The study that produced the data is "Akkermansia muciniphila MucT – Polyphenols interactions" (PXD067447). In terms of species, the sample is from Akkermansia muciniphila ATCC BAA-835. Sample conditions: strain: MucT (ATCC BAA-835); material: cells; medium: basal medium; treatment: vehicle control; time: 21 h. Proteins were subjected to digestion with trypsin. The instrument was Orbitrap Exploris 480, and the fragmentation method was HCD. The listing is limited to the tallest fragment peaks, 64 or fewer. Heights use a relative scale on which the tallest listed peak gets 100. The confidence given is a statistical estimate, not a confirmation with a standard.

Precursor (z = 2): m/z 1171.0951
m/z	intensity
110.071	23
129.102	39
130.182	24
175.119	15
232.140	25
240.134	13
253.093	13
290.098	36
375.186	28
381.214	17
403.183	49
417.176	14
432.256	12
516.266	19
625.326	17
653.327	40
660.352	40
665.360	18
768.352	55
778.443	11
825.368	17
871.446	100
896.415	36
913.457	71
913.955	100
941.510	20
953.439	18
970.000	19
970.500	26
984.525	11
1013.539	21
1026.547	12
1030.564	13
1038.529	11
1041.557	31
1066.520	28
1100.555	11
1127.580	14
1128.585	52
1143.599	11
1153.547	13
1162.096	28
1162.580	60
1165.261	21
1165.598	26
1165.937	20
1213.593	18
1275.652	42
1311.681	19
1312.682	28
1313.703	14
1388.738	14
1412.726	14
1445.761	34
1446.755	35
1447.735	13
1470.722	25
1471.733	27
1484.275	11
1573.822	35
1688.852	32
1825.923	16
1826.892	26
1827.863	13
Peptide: SSDIIHDGAGLFSGLPNPMTVGR (90%)
Modified residues: none
Formula: C101H161N29O33S
Precursor error: +9.6 ppm
Explained intensity: 74%
Cleavages seen: 18 of 22
Source protein: Anthranilate phosphoribosyltransferase (trpD, B2ULG6)
Location: 105-127
Taxon: Akkermansia muciniphila
Measured neutral mass: 2340.176 Da
Fragment matches:
immonium H	110.07
y1	175.12
y2	232.14
internal HD	253.09
b3	290.10
a4	375.19
b4	403.18
y4	432.26
b5	516.27
b6	653.33
y6	660.35
b7	768.35
b8	825.37
y8	871.45
b9	896.42
y18(2+)	913.46
y18(2+) M+1	913.96
b10	953.44
y19(2+)	970.00
y19(2+) M+1	970.50
y9	984.53
y20(2+)	1026.55
a11	1038.53
y10	1041.56
b11	1066.52
y22(2+)	1127.58
y11	1128.59
precursor-H2O(2+)	1162.10
precursor-NH3(2+)	1162.58
b12	1213.59
y12	1275.65
y13	1388.74
y14	1445.76
y14 M+1	1446.76
b15	1470.72
b15 M+1	1471.73
y16	1573.82
y17	1688.85
y18	1825.92
Looks chimeric with: MGVEKDAASGLALLEKAANGGNTPSSVYLGNIYAK, charge 3, m/z 1170.61; its peaks: y3 381.21, y6 665.36, y7 778.44, y8 941.51